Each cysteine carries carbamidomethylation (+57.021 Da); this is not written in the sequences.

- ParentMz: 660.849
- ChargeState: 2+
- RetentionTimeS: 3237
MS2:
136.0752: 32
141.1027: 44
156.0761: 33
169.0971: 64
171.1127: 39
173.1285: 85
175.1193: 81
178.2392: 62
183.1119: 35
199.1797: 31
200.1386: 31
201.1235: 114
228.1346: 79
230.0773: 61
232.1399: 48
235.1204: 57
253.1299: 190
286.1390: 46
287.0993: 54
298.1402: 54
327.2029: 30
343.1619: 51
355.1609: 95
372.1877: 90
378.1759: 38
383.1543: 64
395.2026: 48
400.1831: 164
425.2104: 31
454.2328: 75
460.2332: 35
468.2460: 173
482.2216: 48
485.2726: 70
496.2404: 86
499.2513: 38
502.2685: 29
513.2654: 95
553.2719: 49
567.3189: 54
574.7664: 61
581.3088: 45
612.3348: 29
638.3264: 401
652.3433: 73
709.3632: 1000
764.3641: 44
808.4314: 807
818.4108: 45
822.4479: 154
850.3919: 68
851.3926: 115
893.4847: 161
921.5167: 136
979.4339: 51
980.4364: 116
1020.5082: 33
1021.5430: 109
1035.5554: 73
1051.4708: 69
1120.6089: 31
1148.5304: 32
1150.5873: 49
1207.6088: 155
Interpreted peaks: 175.1193 [y1 +R], 232.1399 [y2 +G], 395.2026 [y3 +Y], 581.3088 [y5 +SV], 638.3264 [y6 +G], 709.3632 [y7 +A], 808.4314 [y8 +V], 921.5167 [y9 +L], 1035.5554 [y10 +N], 1150.5873 [y11 +D], 1207.6088 [y12 +G], 171.1127 [b2 +IG], 286.1390 [b3 +D], 400.1831 [b4 +N], 513.2654 [b5 +L], 612.3348 [b6 +V], 378.1759 [y3-NH3], 383.1543 [b4-NH3], 496.2404 [b5-NH3], 372.1877 [a4], 485.2726 [a5], 200.1386 [internal-NL-CO], 228.1346 [internal-NL], 230.0773 [internal-DN], 287.0993 [internal-GDN], 327.2029 [internal-NLV], 343.1619 [internal-DNL], 136.0752 [immonium Y]
Peptide: IGDNLVAGSVYGR
Probability correct: 0.99
Modifications: none
Chemical formula: C57H93N17O19
Theoretical neutral mass: 1319.6834 Da
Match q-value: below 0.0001
Residues whose order the peaks leave open: S9-V10

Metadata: Taxonomy: Moorella thermoacetica ATCC 39073. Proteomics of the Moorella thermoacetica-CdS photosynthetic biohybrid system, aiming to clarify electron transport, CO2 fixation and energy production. Digestion of the proteins employed trypsin. Instrument: Orbitrap Fusion Lumos, HCD.